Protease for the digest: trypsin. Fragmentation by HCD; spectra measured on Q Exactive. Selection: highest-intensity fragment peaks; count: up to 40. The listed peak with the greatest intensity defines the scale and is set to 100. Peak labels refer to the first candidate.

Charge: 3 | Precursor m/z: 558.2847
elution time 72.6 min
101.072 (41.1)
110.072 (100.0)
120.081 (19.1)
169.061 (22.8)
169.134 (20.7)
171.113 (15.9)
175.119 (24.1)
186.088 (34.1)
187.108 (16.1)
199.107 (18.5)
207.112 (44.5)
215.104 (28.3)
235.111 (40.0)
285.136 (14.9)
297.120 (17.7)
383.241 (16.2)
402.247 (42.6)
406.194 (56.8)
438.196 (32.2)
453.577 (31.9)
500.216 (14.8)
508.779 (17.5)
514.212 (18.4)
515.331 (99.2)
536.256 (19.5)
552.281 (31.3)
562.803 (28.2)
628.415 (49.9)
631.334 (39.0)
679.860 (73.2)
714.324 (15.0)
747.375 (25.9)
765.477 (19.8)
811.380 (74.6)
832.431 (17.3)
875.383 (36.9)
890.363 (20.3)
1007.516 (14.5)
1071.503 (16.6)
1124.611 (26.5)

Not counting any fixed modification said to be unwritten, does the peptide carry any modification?
Yes. Modification list: carbamidomethylation on C6.

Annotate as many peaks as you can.
175.119: y1, 402.247: y4, 515.331: y5, 628.415: y6, 765.477: y7, 383.241: y7^2, 1124.611: y10, 562.803: y10^2, 631.334: y11^2, 679.860: y12^2, 453.577: y12^3, 169.061: b2-H2O, 297.120: b3-H2O, 890.363: b8-H2O, 514.212: b9-H2O^2, 552.281: p-H2O^3, 171.113: internal LG, 186.088: internal GQ, 101.072: imm(Q), 110.072: imm(H)

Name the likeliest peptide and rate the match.
EGQPHC[Carbamidomethyl]AQHLLGGLR
Posterior probability: 99%